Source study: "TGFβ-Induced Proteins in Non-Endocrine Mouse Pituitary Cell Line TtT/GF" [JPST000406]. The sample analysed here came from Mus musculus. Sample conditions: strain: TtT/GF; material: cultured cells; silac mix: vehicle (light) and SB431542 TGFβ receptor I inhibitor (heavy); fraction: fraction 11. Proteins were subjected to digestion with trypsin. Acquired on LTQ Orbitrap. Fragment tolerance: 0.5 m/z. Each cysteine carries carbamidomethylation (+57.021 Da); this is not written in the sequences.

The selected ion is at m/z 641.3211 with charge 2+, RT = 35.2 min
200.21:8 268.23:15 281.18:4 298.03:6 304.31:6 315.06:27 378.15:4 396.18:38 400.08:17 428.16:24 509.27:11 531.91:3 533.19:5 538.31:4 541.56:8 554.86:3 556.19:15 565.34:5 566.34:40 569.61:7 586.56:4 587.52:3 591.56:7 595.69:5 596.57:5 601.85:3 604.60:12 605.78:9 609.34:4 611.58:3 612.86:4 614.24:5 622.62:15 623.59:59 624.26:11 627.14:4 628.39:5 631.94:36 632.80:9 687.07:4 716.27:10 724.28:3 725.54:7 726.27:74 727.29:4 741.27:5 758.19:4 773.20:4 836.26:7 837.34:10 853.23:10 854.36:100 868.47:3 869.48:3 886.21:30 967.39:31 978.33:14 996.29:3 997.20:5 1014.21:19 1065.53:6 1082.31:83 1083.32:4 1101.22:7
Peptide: AQDIQCGLQSR[Label:13C(6)]
Reliability: confident, 99%
Formula: C44[13C]6H86N18O19S; Precursor mass error: +3.0 ppm; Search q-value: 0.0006; Protein: NudC domain-containing protein 2 (Nudcd2, Q9CQ48); Protein positions: 40-50; Protein's organism: Mus musculus; Precursor neutral mass: 1280.628 Da
Marked peaks:
268.23  y2 +SR[Label:13C(6)]
396.18  y3 +Q
509.27  y4 +L
566.34  y5 +G
726.27  y6 +C
854.36  y7 +Q
967.39  y8 +I
1082.31  y9 +D
315.06  b3 +AQD
428.16  b4 +I
556.19  b5 +Q
716.27  b6 +C
773.20  b7 +G
886.21  b8 +L
378.15  y3-H2O
836.26  y7-H2O
837.34  y7-NH3
1065.53  y9-NH3
298.03  b3-NH3
538.31  b5-H2O
868.47  b8-H2O
996.29  b9-H2O
400.08  a4
631.94  precursor-H2O 2+
727.29  y6 iso1
1083.32  y9 iso1